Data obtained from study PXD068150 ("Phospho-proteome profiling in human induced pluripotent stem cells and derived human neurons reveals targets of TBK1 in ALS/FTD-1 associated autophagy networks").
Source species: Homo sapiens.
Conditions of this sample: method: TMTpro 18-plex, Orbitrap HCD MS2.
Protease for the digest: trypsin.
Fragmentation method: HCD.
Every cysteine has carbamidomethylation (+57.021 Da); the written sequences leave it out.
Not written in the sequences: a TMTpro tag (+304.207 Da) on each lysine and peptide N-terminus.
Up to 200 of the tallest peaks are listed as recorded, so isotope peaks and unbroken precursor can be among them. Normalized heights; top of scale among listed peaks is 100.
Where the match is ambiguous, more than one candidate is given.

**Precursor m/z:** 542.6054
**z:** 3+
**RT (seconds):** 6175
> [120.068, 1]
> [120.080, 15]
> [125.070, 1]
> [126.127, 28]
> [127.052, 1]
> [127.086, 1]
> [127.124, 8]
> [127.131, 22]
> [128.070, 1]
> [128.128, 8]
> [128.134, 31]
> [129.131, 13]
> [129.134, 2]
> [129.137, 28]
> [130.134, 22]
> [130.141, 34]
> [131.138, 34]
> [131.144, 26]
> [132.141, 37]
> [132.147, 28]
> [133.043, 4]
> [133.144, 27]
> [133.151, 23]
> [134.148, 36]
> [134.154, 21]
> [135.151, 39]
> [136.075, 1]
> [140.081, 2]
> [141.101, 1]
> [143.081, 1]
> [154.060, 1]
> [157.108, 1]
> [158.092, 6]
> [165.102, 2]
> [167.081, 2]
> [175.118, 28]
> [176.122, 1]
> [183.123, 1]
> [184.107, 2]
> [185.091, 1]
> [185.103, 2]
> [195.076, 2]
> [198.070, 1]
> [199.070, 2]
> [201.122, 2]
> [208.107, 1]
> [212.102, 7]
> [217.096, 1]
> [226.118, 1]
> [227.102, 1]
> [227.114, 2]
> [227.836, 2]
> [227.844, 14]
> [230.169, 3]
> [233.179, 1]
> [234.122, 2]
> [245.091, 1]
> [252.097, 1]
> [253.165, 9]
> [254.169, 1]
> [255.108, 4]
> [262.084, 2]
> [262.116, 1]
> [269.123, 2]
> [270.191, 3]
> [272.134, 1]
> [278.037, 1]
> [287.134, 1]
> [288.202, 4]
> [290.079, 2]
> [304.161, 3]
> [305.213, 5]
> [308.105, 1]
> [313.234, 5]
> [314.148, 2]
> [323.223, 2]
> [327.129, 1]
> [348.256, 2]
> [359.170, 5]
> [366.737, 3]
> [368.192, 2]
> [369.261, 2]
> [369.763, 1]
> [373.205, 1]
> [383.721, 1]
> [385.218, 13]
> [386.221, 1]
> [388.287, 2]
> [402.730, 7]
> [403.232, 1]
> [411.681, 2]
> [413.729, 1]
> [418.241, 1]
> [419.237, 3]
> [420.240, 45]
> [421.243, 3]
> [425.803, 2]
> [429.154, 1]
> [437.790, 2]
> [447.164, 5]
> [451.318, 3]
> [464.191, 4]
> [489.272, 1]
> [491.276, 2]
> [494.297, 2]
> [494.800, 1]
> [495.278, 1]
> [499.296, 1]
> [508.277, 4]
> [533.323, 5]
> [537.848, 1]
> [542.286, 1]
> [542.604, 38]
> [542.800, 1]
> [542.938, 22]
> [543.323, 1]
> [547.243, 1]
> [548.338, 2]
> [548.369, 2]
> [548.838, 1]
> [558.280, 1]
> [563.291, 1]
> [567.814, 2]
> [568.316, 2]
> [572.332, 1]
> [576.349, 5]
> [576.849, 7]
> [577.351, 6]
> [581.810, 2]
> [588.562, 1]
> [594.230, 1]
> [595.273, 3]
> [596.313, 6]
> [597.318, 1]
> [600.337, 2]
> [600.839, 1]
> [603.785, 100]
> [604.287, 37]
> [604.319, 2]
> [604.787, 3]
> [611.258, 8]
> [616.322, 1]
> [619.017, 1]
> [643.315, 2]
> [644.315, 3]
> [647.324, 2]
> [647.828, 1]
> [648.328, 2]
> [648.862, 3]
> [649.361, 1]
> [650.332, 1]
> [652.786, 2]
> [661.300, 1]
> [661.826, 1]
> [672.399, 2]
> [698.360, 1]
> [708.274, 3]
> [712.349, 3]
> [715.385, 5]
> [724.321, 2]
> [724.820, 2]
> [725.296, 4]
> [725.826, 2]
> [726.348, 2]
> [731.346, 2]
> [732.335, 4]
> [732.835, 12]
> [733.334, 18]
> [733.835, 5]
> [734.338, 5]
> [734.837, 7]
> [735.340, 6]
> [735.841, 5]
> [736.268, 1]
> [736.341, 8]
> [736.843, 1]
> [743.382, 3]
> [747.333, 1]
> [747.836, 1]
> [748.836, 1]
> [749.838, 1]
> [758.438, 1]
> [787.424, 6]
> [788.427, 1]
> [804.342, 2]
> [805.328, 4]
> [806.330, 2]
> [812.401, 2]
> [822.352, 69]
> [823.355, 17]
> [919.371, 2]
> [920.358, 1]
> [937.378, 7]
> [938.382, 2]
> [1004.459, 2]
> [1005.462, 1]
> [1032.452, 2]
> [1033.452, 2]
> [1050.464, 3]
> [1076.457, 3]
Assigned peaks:
y1 +R: 175.118
y2 +E: 304.161
y3 +C: 464.191
y4 +F: 611.258
y5 +N: 725.296
y6 +P: 822.352
y6²⁺: 411.681
y7 +D: 937.378
y8²⁺ +R: 547.243
y9²⁺ +I: 603.785
b1 +D: 420.240
b2 +I: 533.323
b4²⁺ +RD: 402.730
b6²⁺ +PN: 508.277
b7²⁺ +F: 581.810
b8²⁺ +C: 661.826
b9²⁺ +E: 726.348
y1-H2O: 157.108
y1-NH3: 158.092
y2-NH3: 287.134
y3-NH3: 447.164
y4-NH3: 594.230
y5-NH3: 708.274
y6-H2O: 804.342
y6-NH3: 805.328
y7-H2O: 919.371
y7-NH3: 920.358
y8-NH3: 1076.457
y9-NH3²⁺: 595.273
b3-NH3: 672.399
b4-NH3: 787.424
prec³⁺: 542.604
internal-PN-CO: 184.107
internal-PN: 212.102
internal-NF-CO: 234.122
internal-CE-CO: 262.084
internal-NF: 262.116
internal-IR: 270.191
internal-RD: 272.134
internal-CE: 290.079
internal-FC: 308.105
internal-DPN: 327.129
internal-PNF: 359.170
internal-IRD: 385.218
F immonium: 120.080
C(cam) immonium: 133.043
cleaved tag: 305.213
reporter ion: 126.127
reporter ion: 127.124
reporter ion: 127.131
reporter ion: 128.128
reporter ion: 128.134
reporter ion: 129.131
reporter ion: 129.134
reporter ion: 129.137
reporter ion: 130.134
reporter ion: 130.141
reporter ion: 131.138
reporter ion: 131.144
reporter ion: 132.141
reporter ion: 132.147
reporter ion: 133.144
reporter ion: 133.151
reporter ion: 134.148
reporter ion: 134.154
reporter ion: 135.151
y1 M+1: 176.122
internal-IRD M+1: 386.221
b4²⁺ M+1: 403.232
b1 M+1: 421.243
prec³⁺ M+1: 542.938
y9²⁺ M+1: 604.287
y9²⁺ M+2: 604.787
b4-NH3 M+1: 788.427
y6-NH3 M+1: 806.330
y6 M+1: 823.355
y7 M+1: 938.382
ID: DIRDPNFCER
Estimated probability: 99%
Modifications: only the fixed ones | Molecular formula: C62[13C]7H109N19[15N]2O22S | Precursor mass error: -0.5 ppm | Intensity explained: 77% | Source protein: Laminin subunit beta-1 (LAMB1, P07942) | Measured neutral mass: 1624.794 Da